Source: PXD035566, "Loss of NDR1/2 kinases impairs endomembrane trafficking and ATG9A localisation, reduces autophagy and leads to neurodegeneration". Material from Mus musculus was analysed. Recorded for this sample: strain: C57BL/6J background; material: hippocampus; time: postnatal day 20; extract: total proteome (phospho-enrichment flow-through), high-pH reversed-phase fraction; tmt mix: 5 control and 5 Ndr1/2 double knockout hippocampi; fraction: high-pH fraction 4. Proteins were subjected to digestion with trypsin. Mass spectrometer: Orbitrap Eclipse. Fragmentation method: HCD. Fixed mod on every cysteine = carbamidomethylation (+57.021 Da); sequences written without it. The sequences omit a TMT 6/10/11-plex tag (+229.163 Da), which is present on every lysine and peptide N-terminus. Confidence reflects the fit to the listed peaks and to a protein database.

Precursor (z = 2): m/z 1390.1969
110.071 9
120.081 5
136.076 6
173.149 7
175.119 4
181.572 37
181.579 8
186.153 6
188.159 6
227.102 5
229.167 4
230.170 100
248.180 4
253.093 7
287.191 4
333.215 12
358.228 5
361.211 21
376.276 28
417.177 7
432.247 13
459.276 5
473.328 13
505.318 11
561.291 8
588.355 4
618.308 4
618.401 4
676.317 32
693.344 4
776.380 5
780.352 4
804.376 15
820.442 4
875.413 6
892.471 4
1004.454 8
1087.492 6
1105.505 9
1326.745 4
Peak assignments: 376.276 y1 +K, 505.318 y2 +E, 618.401 y3 +L, 892.471 y6 +CGG, 361.211 b1 +M, 432.247 b2 +A, 561.291 b3 +E, 676.317 b4 +D, 804.376 b5 +Q, 875.413 b6 +A, 1004.454 b7 +E, 1105.505 b8 +T, 1087.492 b8-H2O, 333.215 a1, 776.380 a5, 230.170 intact tag
Assignment: MAEDQAETIANLIEECGGLEK
Conf.: high
Modifications: only the fixed ones
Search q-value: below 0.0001
Organism: Mus musculus
Measured neutral mass: 2778.379 Da
Order taken from the database: I9-E15, C16-G18